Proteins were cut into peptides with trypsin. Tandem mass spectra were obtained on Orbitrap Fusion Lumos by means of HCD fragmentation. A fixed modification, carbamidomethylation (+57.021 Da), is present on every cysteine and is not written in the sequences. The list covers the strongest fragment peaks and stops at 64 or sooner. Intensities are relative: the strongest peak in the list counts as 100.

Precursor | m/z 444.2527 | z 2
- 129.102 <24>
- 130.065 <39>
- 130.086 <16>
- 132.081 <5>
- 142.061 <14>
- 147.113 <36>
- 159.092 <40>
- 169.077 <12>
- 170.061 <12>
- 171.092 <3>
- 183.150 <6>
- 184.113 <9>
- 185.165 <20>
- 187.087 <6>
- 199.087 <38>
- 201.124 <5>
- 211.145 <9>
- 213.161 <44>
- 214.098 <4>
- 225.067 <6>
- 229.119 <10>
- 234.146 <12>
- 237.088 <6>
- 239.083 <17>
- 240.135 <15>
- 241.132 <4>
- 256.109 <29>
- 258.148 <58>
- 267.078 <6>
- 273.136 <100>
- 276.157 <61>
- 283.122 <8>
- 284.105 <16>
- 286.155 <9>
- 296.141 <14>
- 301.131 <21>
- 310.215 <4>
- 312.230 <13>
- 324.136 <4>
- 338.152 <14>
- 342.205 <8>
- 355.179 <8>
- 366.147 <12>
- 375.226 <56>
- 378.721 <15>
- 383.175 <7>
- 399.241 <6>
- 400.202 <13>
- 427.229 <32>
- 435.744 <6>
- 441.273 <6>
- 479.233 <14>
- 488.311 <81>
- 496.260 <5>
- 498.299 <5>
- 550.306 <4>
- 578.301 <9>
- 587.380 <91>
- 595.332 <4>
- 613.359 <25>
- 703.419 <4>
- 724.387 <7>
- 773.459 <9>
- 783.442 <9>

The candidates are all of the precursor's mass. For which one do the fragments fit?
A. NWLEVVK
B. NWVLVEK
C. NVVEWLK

Which one? B, NWVLVEK.

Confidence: almost certain
Peak identities:
| m/z | ion |
|---|---|
| 129.102 | y1-H2O+ |
| 130.086 | y1-NH3+ |
| 147.113 | y1+ |
| 159.092 | immonium W |
| 185.165 | int VL-CO |
| 201.124 | int VE-CO |
| 213.161 | int VL |
| 229.119 | int VE |
| 258.148 | y2-H2O+ |
| 273.136 | a2+ |
| 276.157 | y2+ |
| 283.122 | b2-H2O+ |
| 284.105 | b2-NH3+ |
| 286.155 | int WV |
| 301.131 | b2+ |
| 312.230 | int VLV |
| 342.205 | int LVE |
| 375.226 | y3+ |
| 378.721 | y6-NH3++ |
| 383.175 | b3-NH3+ |
| 399.241 | int WVL |
| 400.202 | b3+ |
| 435.744 | p-NH3++ |
| 441.273 | int VLVE |
| 488.311 | y4+ |
| 496.260 | b4-NH3+ |
| 587.380 | y5+ |
| 595.332 | b5-NH3+ |
| 773.459 | y6+ |